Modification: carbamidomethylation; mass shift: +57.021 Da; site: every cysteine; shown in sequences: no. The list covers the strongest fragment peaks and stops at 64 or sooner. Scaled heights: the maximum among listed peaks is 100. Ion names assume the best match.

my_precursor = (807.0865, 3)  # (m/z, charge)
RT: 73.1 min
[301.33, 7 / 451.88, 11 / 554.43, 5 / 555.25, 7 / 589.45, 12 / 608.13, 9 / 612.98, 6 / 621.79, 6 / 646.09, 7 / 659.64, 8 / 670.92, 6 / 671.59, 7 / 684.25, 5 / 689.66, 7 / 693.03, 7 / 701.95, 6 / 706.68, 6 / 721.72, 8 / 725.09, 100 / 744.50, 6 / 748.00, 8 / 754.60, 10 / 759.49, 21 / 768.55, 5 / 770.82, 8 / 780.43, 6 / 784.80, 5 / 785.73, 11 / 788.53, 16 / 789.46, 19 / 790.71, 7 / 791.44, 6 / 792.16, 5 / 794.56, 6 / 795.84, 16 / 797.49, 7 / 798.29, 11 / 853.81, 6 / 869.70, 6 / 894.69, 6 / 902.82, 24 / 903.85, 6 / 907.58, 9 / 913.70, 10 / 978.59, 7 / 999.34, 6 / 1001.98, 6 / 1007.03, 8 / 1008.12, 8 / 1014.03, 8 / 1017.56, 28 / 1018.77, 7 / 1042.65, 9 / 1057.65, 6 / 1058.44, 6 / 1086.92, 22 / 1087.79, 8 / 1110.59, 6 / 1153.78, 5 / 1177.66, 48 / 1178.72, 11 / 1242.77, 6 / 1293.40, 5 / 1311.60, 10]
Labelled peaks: 706.68 [y(6)], 902.82 [y(8) +PV], 451.88 [y(8)++], 1017.56 [y(9) +D], 1177.66 [y(10) +C], 589.45 [y(10)++], 646.09 [y(11)++ +L], 1153.78 [y(20)++], 671.59 [b(6)], 1042.65 [b(9) +ELE], 1242.77 [b(11) +SL], 701.95 [b(12)++ +C], 759.49 [b(13)++ +D], 978.59 [b(17)++], 1014.03 [b(18)++ +A], 788.53 [y(7)-NH3], 554.43 [b(5)-H2O], 913.70 [b(8) or b(16)-NH3++], 903.85 [y(8) isotope], 1178.72 [y(10) isotope]
Best candidate: INKDTVELESLCDPVEIAFVK
Match probability: 0.99
Could also be: none close
Chemical formula: C107H175N25O36S | Monoisotopic mass: 2418.2352 Da | Precursor error: +1.0 ppm | Intensity explained: 37% | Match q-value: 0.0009 | Source protein: Glutamate synthase [NADH] (GLT1, Q12680) | Protein's organism: Saccharomyces cerevisiae

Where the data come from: This one is from Saccharomyces cerevisiae. The sample: material: daughter cells; treatment: alpha-factor synchronization; time: one cell cycle after G1 release; fraction: fraction 3. The digestion used trypsin. Analysis was carried out on LTQ Orbitrap. The fragment scans are low resolution (about ±0.5 m/z).